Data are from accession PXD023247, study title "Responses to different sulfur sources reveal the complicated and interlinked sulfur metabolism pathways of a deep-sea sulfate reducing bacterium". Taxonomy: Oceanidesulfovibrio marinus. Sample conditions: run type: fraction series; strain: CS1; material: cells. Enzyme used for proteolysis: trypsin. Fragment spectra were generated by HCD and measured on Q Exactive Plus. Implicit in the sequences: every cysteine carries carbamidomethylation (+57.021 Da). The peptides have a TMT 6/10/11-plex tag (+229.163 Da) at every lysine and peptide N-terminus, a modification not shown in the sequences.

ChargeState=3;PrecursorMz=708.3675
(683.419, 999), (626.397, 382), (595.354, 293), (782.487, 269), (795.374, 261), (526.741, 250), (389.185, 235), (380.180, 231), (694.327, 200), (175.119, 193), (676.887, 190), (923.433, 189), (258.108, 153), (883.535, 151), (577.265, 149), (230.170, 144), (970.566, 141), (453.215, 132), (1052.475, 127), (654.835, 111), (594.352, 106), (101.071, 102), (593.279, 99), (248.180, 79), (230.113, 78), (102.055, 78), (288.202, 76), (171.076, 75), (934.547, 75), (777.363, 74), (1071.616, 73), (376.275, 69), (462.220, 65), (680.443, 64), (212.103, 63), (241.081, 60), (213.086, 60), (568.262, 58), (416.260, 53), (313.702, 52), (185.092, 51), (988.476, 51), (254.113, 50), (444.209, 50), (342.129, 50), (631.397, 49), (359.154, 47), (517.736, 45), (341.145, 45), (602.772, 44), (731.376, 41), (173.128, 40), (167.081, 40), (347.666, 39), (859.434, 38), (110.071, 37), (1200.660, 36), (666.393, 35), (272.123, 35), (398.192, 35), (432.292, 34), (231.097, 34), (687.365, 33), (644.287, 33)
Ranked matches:
* M[+15.9949]TDTTQETSTVGPLQIR (99%)
Chemical formula: C85[13C]4H152N23[15N]O33S
Monoisotopic mass: 2122.0779 Da
Backbone bonds with an ion: 13 of 16
Protein match: 3-hydroxyacyl-[acyl-carrier-protein] dehydratase FabZ (fabZ, A0A6P1ZAL8)
Position in protein: 1-17
Protein's organism: Oceanidesulfovibrio marinus
Order taken from the database: M1-D3, P13-L14
What each peak is:
y1+: 175.119
y2+: 288.202
y3+: 416.260
y5+: 626.397
y5++: 313.702
y6+: 683.419
y7+: 782.487
y8+: 883.535
y9+: 970.566
y10+: 1071.616
y11+: 1200.660
b3+: 593.279
b4+: 694.327
b5+: 795.374
b6+: 923.433
b7+: 1052.475
y6-NH3+: 666.393
b5-CH4SO+: 731.376
b5-H2O+: 777.363
b6-CH4SO+: 859.434
b7-CH4SO+: 988.476
internal TQ-H2O: 212.103
internal ET-H2O: 213.086
internal TQ: 230.113
internal ET: 231.097
internal QE: 258.108
internal TQE-H2O: 341.145
internal TQE: 359.154
immonium Q: 101.071
immonium E: 102.055
tag ion: 230.170